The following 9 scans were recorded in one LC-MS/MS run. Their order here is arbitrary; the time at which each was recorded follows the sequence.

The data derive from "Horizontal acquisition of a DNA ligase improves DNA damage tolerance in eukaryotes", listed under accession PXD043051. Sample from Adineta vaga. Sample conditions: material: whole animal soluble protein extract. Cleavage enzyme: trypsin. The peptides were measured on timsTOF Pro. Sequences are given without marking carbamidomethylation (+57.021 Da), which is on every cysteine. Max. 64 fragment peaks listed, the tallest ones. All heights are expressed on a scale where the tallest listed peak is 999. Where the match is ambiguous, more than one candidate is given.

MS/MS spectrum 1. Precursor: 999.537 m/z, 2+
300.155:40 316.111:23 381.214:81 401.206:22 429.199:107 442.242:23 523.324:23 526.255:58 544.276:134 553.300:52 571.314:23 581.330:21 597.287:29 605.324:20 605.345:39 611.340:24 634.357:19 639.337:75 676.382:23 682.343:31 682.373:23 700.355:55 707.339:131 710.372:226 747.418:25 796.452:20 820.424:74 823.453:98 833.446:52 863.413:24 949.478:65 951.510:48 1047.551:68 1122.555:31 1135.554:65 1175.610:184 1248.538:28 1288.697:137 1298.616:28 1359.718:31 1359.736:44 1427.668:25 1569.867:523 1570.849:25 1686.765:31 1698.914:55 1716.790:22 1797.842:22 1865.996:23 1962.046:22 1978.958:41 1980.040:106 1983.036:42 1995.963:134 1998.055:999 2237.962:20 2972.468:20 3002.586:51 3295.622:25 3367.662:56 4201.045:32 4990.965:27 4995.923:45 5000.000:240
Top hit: LGEEPLALQNLLYYFSK
Assignment confidence: very strong, 99%
Other contenders: none in contention
Fragment assignments:
| m/z | ion |
|---|---|
| 300.155 | b3+ |
| 381.214 | y3+ |
| 401.206 | a4+ |
| 429.199 | b4+ |
| 523.324 | int. PLALQ |
| 526.255 | b5+ |
| 544.276 | y4+ |
| 553.300 | int. LLYY |
| 611.340 | a6+ |
| 639.337 | b6+ |
| 682.373 | a7+ |
| 707.339 | y5+ |
| 710.372 | b7+ |
| 820.424 | y6+ |
| 823.453 | b8+ |
| 951.510 | b9+ |
| 1047.551 | y8+ |
| 1175.610 | y9+ |
| 1288.697 | y10+ |
| 1359.736 | y11+ |
| 1569.867 | y13+ |
| 1698.914 | y14+ |
| 1998.055 | parent+ |
Eluted at 97.6 min

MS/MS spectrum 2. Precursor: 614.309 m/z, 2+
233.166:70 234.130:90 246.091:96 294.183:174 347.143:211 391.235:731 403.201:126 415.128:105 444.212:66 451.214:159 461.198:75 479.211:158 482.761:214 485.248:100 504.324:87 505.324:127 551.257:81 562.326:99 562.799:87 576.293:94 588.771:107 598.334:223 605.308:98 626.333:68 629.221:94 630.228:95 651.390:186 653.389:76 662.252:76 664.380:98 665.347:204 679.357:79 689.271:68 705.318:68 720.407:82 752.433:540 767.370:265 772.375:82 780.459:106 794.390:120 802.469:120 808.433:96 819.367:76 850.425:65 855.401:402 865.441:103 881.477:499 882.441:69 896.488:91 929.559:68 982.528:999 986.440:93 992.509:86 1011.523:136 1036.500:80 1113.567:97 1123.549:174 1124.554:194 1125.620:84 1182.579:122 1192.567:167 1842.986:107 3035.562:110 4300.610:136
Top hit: NMTETFLPFK
Assignment confidence: very strong, 99%
Other contenders: none in contention
Fragment assignments:
| m/z | ion |
|---|---|
| 246.091 | b2+ |
| 294.183 | y2+ |
| 347.143 | b3+ |
| 391.235 | y3+ |
| 482.761 | y8-H2O++ |
| 504.324 | y4+ |
| 605.308 | parent-H2O++ |
| 651.390 | y5+ |
| 752.433 | y6+ |
| 819.367 | b7-H2O+ |
| 881.477 | y7+ |
| 982.528 | y8+ |
| 1113.567 | y9+ |
Eluted at 65.6 min

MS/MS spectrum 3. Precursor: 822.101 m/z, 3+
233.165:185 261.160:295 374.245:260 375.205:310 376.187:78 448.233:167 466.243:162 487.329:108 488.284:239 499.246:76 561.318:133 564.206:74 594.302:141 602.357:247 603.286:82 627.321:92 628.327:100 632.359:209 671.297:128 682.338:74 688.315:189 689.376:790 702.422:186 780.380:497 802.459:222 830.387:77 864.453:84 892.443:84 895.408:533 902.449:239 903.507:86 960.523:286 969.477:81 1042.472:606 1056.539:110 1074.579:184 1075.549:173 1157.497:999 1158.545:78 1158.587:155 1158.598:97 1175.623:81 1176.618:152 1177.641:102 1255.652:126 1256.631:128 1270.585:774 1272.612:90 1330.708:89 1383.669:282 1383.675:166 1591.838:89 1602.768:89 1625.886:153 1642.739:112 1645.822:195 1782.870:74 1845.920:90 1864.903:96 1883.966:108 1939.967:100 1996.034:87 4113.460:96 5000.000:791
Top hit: NIFIITGDSGTGITNGTIGALLCR
Assignment confidence: very strong, 99%
Other contenders: none in contention
Fragment assignments:
| m/z | ion |
|---|---|
| 375.205 | b3+ |
| 448.233 | y3+ |
| 488.284 | b4+ |
| 561.318 | y4+ |
| 632.359 | y5+ |
| 689.376 | y6+ |
| 702.422 | b6+ |
| 802.459 | y7+ |
| 903.507 | y8+ |
| 960.523 | y9+ |
| 1074.579 | y10+ |
| 1158.587 | b12-H2O+ |
| 1158.598 | y11-NH3+ |
| 1175.623 | y11+ |
| 1645.822 | b17-NH3+ |
| 1845.920 | y19-H2O+ |
Probably co-isolated: FLIIDFDWQQYR/2 at m/z 822.42, with b2+ 261.160, b3+ 374.245, y3+ 466.243, b4+ 487.329, y4+ 594.302, b5+ 602.357, y5+ 780.380, b7+ 864.453, y6+ 895.408, y7+ 1042.472, y8+ 1157.497, y9+ 1270.585, y10+ 1383.669
Eluted at 92.8 min

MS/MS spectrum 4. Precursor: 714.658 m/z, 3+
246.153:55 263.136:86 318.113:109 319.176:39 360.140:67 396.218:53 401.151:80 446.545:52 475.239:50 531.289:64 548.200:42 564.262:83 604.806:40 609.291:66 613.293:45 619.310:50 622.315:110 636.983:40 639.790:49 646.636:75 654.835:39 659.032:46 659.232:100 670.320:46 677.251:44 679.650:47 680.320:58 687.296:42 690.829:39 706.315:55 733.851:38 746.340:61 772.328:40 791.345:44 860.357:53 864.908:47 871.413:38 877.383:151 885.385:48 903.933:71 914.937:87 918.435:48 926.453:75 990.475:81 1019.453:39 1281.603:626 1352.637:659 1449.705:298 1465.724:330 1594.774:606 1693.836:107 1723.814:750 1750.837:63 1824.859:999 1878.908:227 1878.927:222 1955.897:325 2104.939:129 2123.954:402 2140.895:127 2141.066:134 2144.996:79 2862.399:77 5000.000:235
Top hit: DAMTEEIAGPHICGEGIDAR
Assignment confidence: very strong, 99%
Other contenders: none in contention
Fragment assignments:
| m/z | ion |
|---|---|
| 246.153 | y2+ |
| 318.113 | b3+ |
| 360.140 | int. TEE |
| 401.151 | b4-H2O+ |
| 531.289 | y5+ |
| 548.200 | b5+ |
| 564.262 | y10++ |
| 659.232 | b6-H2O+ |
| 677.251 | b6+ |
| 772.328 | b7-H2O+ |
| 860.357 | y8-NH3+ |
| 877.383 | y8+ |
| 903.933 | y17-H2O++ |
| 990.475 | y9+ |
| 1281.603 | y12+ |
| 1352.637 | y13+ |
| 1465.724 | y14+ |
| 1594.774 | y15+ |
| 1723.814 | y16+ |
| 1824.859 | y17+ |
| 1955.897 | y18+ |
Eluted at 54.6 min

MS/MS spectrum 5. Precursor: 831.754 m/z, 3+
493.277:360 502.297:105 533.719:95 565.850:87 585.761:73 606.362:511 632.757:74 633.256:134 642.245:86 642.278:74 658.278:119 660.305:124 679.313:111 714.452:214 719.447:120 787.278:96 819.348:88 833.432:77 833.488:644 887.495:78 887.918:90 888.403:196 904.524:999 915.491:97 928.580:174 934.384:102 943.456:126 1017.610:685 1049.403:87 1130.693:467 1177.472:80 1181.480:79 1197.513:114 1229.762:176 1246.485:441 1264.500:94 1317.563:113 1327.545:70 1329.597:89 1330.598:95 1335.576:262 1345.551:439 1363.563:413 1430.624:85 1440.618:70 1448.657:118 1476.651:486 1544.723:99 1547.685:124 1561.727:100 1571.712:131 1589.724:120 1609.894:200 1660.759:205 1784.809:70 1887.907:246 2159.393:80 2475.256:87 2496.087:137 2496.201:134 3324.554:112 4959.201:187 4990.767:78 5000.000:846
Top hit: FDKPSEDDDQSVLLANIIAQFK
Assignment confidence: very strong, 99%
Other contenders: none in contention
Fragment assignments:
| m/z | ion |
|---|---|
| 493.277 | y4+ |
| 565.850 | y10++ |
| 606.362 | y5+ |
| 632.757 | b11++ |
| 719.447 | y6+ |
| 819.348 | b7+ |
| 833.488 | y7+ |
| 887.495 | y8-NH3+ |
| 887.918 | b16++ |
| 904.524 | y8+ |
| 934.384 | b8+ |
| 1017.610 | y9+ |
| 1049.403 | b9+ |
| 1130.693 | y10+ |
| 1177.472 | b10+ |
| 1229.762 | y11+ |
| 1246.485 | b11-H2O+ |
| 1264.500 | b11+ |
| 1335.576 | a12+ |
| 1345.551 | b12-H2O+ |
| 1363.563 | b12+ |
| 1448.657 | a13+ |
| 1476.651 | b13+ |
| 1571.712 | b14-H2O+ |
| 1589.724 | b14+ |
| 1660.759 | b15+ |
| 1887.907 | b17+ |
Eluted at 92.9 min

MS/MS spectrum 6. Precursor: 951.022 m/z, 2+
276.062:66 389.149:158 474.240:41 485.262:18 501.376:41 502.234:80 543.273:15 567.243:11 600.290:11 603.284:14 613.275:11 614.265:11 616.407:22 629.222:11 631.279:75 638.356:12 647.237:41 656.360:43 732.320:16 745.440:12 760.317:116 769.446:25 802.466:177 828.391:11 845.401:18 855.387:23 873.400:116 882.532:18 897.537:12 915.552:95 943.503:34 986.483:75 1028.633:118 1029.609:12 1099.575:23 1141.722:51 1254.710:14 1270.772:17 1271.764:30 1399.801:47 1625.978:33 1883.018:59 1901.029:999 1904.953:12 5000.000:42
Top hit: CDLIEEIIIGEDKLIK
Assignment confidence: very strong, 99%
Other contenders: none in contention
Fragment assignments:
| m/z | ion |
|---|---|
| 276.062 | b2+ |
| 389.149 | b3+ |
| 474.240 | a4+ |
| 485.262 | int. LIEE |
| 501.376 | y4+ |
| 502.234 | b4+ |
| 603.284 | a5+ |
| 613.275 | b5-H2O+ |
| 616.407 | y5+ |
| 631.279 | b5+ |
| 732.320 | a6+ |
| 745.440 | y6+ |
| 760.317 | b6+ |
| 802.466 | y7+ |
| 855.387 | b7-H2O+ |
| 873.400 | b7+ |
| 897.537 | y8-H2O+ |
| 915.552 | y8+ |
| 986.483 | b8+ |
| 1028.633 | y9+ |
| 1099.575 | b9+ |
| 1141.722 | y10+ |
| 1270.772 | y11+ |
| 1399.801 | y12+ |
| 1625.978 | y14+ |
| 1901.029 | parent+ |
Eluted at 92.3 min

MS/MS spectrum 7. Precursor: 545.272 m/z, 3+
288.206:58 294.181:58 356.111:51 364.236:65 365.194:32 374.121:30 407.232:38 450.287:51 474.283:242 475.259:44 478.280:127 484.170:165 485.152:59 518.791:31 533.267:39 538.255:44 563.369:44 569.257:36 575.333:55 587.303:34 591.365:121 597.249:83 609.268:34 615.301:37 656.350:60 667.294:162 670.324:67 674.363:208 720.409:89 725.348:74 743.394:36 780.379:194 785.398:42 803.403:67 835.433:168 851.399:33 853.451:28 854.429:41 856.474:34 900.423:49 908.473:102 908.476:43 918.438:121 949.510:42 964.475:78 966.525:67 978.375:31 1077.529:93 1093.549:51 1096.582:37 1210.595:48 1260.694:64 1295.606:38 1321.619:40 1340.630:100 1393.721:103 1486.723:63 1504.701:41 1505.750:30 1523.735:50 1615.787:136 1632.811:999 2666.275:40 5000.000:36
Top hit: [-17.0265]-QEDELKKLEDEFK
Assignment confidence: very strong, 99%
Other contenders: none in contention
Fragment assignments:
| m/z | ion |
|---|---|
| 294.181 | y2+ |
| 356.111 | b3+ |
| 374.121 | int. EDE |
| 475.259 | b8-H2O++ |
| 485.152 | b4+ |
| 518.791 | y8++ |
| 538.255 | y4+ |
| 575.333 | y9++ |
| 667.294 | y5+ |
| 780.379 | y6+ |
| 854.429 | b7+ |
| 908.473 | y7+ |
| 949.510 | b8-H2O+ |
| 1260.694 | y10-H2O+ |
| 1340.630 | b11+ |
| 1393.721 | y11+ |
| 1505.750 | y12-NH3+ |
Eluted at 54.9 min

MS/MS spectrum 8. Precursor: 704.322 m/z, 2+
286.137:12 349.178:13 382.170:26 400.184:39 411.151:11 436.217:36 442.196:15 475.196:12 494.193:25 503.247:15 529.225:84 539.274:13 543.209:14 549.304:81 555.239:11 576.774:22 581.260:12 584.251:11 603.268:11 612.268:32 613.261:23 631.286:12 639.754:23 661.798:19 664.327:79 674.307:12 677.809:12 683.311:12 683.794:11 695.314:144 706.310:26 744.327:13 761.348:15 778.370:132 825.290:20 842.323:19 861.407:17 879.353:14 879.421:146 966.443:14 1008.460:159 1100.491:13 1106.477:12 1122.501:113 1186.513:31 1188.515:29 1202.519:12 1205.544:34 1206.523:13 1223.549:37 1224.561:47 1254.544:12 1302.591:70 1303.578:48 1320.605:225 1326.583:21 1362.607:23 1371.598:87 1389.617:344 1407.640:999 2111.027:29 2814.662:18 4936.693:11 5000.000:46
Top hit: SPTNETNDLSSSR
Assignment confidence: very strong, 99%
Other contenders: none in contention
Fragment assignments:
| m/z | ion |
|---|---|
| 286.137 | b3+ |
| 349.178 | y3+ |
| 382.170 | b4-H2O+ |
| 400.184 | b4+ |
| 436.217 | y4+ |
| 442.196 | int. PTNE |
| 529.225 | b5+ |
| 549.304 | y5+ |
| 603.268 | y11-H2O++ |
| 664.327 | y6+ |
| 695.314 | parent-H2O++ |
| 744.327 | b7+ |
| 761.348 | y7-NH3+ |
| 778.370 | y7+ |
| 842.323 | b8-NH3+ |
| 861.407 | y8-H2O+ |
| 879.421 | y8+ |
| 1008.460 | y9+ |
| 1122.501 | y10+ |
| 1205.544 | y11-H2O+ |
| 1206.523 | y11-NH3+ |
| 1223.549 | y11+ |
| 1224.561 | y11+ isotope |
| 1302.591 | y12-H2O+ |
| 1303.578 | y12-NH3+ |
| 1320.605 | y12+ |
| 1407.640 | parent+ |
Eluted at 13.3 min

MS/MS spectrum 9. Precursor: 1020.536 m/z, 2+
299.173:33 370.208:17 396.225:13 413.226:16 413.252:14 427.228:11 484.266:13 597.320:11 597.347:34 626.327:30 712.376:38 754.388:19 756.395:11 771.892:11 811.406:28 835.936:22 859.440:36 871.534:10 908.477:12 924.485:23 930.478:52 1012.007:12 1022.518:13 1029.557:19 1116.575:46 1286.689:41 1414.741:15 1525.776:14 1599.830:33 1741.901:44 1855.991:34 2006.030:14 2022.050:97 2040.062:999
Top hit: ANLAAGQQGLSVAFDLATHR
Assignment confidence: very strong, 99%
Other contenders: none in contention
Fragment assignments:
| m/z | ion |
|---|---|
| 299.173 | b3+ |
| 370.208 | b4+ |
| 413.226 | y3+ |
| 427.228 | int. QQGL |
| 484.266 | y4+ |
| 597.347 | y5+ |
| 626.327 | b7+ |
| 712.376 | y6+ |
| 754.388 | b8+ |
| 811.406 | b9+ |
| 835.936 | y16++ |
| 859.440 | y7+ |
| 924.485 | b10+ |
| 930.478 | y8+ |
| 1029.557 | y9+ |
| 1116.575 | y10+ |
| 1286.689 | y12+ |
| 1414.741 | y13+ |
| 1525.776 | y14-NH3+ |
| 1599.830 | y15+ |
| 1741.901 | y17+ |
| 2040.062 | parent+ |
Eluted at 68.6 min